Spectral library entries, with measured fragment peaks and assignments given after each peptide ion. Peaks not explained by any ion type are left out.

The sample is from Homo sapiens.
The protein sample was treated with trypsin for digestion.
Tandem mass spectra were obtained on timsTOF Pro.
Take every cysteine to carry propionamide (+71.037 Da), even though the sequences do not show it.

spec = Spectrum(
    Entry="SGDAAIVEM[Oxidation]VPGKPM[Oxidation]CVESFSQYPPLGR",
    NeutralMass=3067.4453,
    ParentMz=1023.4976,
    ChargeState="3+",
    ions=[(260.088, 6, "b3"), (374.168, 7, "a5"), (384.155, 12, "b5-H2O"), (402.162, 31, "b5"), (442.281, 3, "y4"), (515.246, 58, "b6"), (539.330, 100, "y5"), (596.308, 7, "b7-H2O"), (614.314, 44, "b7"), (702.394, 16, "y6"), (725.357, 4, "b8-H2O"), (743.362, 18, "b8"), (777.364, 4, "y13 2+"), (830.451, 16, "y7"), (845.400, 4, "b16 2+"), (890.396, 18, "b9"), (894.913, 5, "b17 2+"), (899.424, 11, "y15 2+"), (917.484, 11, "y8"), (918.494, 11, "y8 isotope"), (959.436, 11, "b18 2+"), (961.469, 4, "a10"), (963.463, 11, "y16 2+"), (971.456, 6, "b10-H2O"), (989.462, 56, "b10"), (1002.948, 4, "b19 2+"), (1017.812, 5, "prec-NH3 3+"), (1040.500, 62, "y18 2+"), (1064.566, 4, "y9"), (1068.496, 5, "b11-H2O"), (1076.496, 5, "b20 2+"), (1090.031, 10, "y19 2+"), (1151.576, 7, "y10"), (1152.583, 9, "y10 isotope"), (1163.556, 11, "y20 2+"), (1175.535, 18, "b22-NH3 2+"), (1184.034, 4, "b22 2+"), (1219.580, 5, "y21-NH3 2+"), (1228.078, 28, "y21 2+"), (1265.562, 43, "b23 2+"), (1271.619, 5, "b13"), (1277.605, 43, "y22 2+"), (1280.622, 19, "y11"), (1334.152, 9, "y23 2+"), (1334.643, 17, "y23 2+ isotope")]
)
Confidence in the match: 0.99